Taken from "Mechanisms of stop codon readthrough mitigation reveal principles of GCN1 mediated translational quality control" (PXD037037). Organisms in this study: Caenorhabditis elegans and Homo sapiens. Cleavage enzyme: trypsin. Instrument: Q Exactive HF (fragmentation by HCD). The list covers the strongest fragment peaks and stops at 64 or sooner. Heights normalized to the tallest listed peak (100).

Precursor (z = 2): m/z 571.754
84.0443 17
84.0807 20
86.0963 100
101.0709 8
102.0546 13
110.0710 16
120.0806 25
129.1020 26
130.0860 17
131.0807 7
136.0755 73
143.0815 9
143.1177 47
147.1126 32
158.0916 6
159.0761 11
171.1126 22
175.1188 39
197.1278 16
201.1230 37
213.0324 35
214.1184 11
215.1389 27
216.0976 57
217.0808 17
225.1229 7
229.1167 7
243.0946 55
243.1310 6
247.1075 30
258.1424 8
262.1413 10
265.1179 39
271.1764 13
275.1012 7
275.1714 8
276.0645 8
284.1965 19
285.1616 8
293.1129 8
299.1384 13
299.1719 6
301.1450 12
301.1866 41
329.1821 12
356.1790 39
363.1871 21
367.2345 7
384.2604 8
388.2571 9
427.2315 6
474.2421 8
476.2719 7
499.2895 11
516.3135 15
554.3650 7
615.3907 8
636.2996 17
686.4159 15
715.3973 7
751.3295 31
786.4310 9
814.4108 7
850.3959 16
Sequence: EYVDC[Carbamidomethyl]LTDK
Probability: 99%
Molecular formula: C48H75N11O19S
Monoisotopic mass: 1141.4961 Da
Explained intensity: 36%
Backbone bonds with an ion: 7 of 8
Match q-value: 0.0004
Source protein: Interferon-related developmental regulator 2 (IFRD2, Q12894)
Protein's organism: Homo sapiens
Order taken from the database: E1-Y2
Ion assignments:
immonium L/I: 86.0963
immonium Y: 136.0755
a2: 265.1179
y1: 147.1126
y6: 751.3295
y1-H2O: 129.1020
y3: 363.1871
immonium K-NH3: 84.0807
y1-NH3: 130.0860
y5: 636.2996
immonium E-H2O: 84.0443
y7: 850.3959
a1: 102.0546
y2: 262.1413
b2: 293.1129
y4: 476.2719
b2-H2O: 275.1012